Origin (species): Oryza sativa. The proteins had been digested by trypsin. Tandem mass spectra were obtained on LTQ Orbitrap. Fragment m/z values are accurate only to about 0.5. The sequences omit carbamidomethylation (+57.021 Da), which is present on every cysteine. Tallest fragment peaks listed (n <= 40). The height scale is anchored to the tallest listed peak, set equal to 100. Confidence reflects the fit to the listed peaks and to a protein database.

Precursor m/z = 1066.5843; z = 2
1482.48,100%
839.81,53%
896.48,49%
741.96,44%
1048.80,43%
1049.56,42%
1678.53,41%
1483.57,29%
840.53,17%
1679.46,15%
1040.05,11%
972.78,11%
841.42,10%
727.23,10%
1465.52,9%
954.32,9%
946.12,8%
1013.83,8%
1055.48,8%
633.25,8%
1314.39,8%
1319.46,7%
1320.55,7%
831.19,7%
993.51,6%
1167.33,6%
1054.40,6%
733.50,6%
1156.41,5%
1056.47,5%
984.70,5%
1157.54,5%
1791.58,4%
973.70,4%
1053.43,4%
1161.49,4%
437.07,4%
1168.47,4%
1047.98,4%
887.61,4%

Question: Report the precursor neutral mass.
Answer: 2131.154 Da = 2 × (m/z − 1.00728).

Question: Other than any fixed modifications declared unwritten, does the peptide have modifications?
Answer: No, none to report.

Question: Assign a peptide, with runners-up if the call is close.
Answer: QLVLPVPAFNVINGGSHAGNK
How sure: very strong

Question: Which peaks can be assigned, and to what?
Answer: {"b4-NH3": 437.07, "b6-NH3": 633.25, "y8": 727.23, "y15++": 741.96, "y17++": 839.81, "y18++": 896.48, "y19++": 946.12, "y10": 954.32, "y11": 1053.43, "b11-NH3": 1161.49, "y12": 1167.33, "y12 isotope": 1168.47, "y13": 1314.39, "y15-NH3": 1465.52, "y15": 1482.48, "y15 isotope": 1483.57, "y17": 1678.53, "y17 isotope": 1679.46, "y18": 1791.58}

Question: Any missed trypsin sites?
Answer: The peptide contains none.

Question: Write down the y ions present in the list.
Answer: y8, y10, y11, y12, y13, y15, y17, y18 and y19.

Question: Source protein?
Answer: Enolase (ENO1, Q42971), residues 148 to 168 (shared; other genes: 3).

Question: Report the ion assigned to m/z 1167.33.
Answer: The peak at m/z 1167.33 is y12: the last 12 residues (NVINGGSHAGNK), charge 1+.